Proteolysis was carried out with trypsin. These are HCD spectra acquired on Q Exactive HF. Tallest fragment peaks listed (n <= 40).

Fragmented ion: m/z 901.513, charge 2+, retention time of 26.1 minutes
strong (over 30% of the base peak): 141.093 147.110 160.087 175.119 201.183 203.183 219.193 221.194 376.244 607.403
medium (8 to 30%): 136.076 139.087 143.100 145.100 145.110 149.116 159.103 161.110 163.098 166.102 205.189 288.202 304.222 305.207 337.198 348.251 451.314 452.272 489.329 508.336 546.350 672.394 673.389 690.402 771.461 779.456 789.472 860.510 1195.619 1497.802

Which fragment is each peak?
- y1, 451.314
- y2, 508.336
- y3, 607.403
- y5, 779.456
- b1, 376.244
- b2, 489.329
- b3, 546.350
- b5, 690.402
- b6, 789.472
- b7, 860.510
- b10, 1195.619
- b5-18, 672.394
- b6-18, 771.461
- a1, 348.251
- Imm-Y, 136.076
- intact tag, 305.207

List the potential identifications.
1. (itraq8)-ALGGSVAYGDVGK(itraq8), 99%